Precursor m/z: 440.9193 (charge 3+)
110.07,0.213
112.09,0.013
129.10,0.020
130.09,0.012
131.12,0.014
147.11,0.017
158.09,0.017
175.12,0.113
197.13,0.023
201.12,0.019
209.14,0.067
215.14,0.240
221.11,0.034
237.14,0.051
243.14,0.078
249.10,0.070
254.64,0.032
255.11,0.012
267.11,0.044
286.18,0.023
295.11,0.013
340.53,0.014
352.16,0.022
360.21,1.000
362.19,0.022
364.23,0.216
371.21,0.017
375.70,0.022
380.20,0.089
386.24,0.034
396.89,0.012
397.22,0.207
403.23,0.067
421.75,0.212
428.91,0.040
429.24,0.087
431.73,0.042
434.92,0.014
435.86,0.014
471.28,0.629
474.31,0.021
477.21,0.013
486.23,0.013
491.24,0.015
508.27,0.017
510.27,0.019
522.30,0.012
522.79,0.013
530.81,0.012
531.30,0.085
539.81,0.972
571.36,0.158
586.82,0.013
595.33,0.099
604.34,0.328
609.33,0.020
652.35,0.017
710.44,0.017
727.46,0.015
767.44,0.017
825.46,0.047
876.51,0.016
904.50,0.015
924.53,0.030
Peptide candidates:
1. LQ(deam)HVDRPLSVR [high]
Modifications: deamidation on Q2 | Explained intensity: 85% | Backbone bonds with an ion: 8 of 10 | Protein match: Platelet-derived growth factor receptor beta (PDGFRB, P09619) | Residues: 497-507 | Organism: Homo sapiens | Precursor neutral mass: 1319.736 Da
Labelled peaks: [(110.07, "imm. H"), (112.09, "imm. R-NH3"), (158.09, "y1-NH3"), (175.12, "y1"), (201.12, "internal LS"), (209.14, "internal HV-CO"), (215.14, "a2"), (237.14, "internal HV"), (243.14, "b2"), (267.11, "internal Q(deam)H"), (286.18, "y5^2+"), (352.16, "internal HVD"), (360.21, "y9^3+"), (362.19, "b3-H2O"), (364.23, "y6^2+"), (371.21, "internal VDR"), (375.70, "b6^2+"), (380.20, "b3"), (403.23, "y10^3+"), (421.75, "y7^2+"), (434.92, "parent-H2O^3+"), (471.28, "y8^2+"), (474.31, "y4"), (508.27, "internal HVDR"), (530.81, "y9-H2O^2+"), (531.30, "y9-NH3^2+"), (539.81, "y9^2+"), (571.36, "y5"), (595.33, "y10-H2O^2+"), (604.34, "y10^2+"), (710.44, "y6-NH3"), (727.46, "y6"), (825.46, "y7-NH3"), (924.53, "y8-NH3")]

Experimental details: This one is from Homo sapiens. Proteins were cut into peptides with trypsin. Ions fragmented via HCD.